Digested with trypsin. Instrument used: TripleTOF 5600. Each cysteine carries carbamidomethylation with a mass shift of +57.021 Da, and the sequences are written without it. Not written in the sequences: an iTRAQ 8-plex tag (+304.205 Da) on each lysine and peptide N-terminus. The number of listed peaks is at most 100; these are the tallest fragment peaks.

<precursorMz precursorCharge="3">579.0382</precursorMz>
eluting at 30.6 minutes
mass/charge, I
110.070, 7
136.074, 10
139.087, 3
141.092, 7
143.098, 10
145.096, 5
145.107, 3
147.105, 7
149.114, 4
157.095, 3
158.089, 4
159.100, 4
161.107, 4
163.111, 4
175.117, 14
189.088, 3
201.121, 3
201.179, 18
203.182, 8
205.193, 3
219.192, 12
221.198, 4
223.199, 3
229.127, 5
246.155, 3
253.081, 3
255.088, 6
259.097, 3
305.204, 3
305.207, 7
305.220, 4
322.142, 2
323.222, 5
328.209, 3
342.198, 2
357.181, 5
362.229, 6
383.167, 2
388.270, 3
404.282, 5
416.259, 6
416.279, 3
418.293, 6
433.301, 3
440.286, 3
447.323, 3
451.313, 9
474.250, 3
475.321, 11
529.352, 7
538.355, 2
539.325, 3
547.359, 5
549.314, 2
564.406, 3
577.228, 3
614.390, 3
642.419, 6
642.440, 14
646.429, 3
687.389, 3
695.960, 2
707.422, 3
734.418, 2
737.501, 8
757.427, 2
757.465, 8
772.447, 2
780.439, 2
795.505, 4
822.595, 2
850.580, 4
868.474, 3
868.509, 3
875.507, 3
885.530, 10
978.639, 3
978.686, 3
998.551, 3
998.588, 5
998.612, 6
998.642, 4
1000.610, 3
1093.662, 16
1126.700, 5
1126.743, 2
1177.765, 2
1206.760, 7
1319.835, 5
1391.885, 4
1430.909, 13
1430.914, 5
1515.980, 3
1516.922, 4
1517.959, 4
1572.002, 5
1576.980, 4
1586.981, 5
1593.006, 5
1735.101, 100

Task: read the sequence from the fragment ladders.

The precursor is at m/z 579.0382, its charge is 3+, and its neutral mass is 1734.093 Da.

For the y series, read from the C-terminus and start from water plus a proton (19.018):
y1 175.117: +156.099 = R
y2 246.155: +71.038 = A
y4 416.259: +170.104 = a mass that would fit A + V, or G + L/I
y5 529.352: +113.093 = L/I
y6 642.419: +113.067 = L/I
y7 757.465: +115.046 = D
y8 885.530: +128.065 = Q
Step from the last y ion to MH+: 849.57 = a mass that would fit K(+304.21) + L/I, after taking off the terminal +304.21

b ladder as read from the N-terminus, with a proton (1.007) as the base:
b1 737.501: +736.494 = K(+304.21) with the terminal +304.21
b2 850.580: +113.079 = L/I
b3 978.639: +128.059 = Q
b4 1093.662: +115.023 = D
b5 1206.760: +113.098 = L/I
b6 1319.835: +113.075 = L/I

The steps fix KLQDLL[170.104 Da]AR, where a mass stands for residues that they leave open. Mass does not tell L from I, so L stands for either.

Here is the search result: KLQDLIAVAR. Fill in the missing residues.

170.104: AV, 170.106 by calculation
Peptide mass: 1734.098 Da (calculated).

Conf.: 99%
Ions assigned: {"158.089": "y1-NH3", "175.117": "y1", "229.127": "y2-NH3", "246.155": "y2", "305.207": "cleaved tag", "416.259": "y4", "529.352": "y5", "642.419": "y6", "695.960": "b7 2+", "737.501": "b1", "757.465": "y7", "822.595": "a2", "850.580": "b2", "868.474": "y8-NH3", "885.530": "y8", "978.639": "b3", "998.588": "y9", "1093.662": "b4", "1206.760": "b5", "1319.835": "b6"}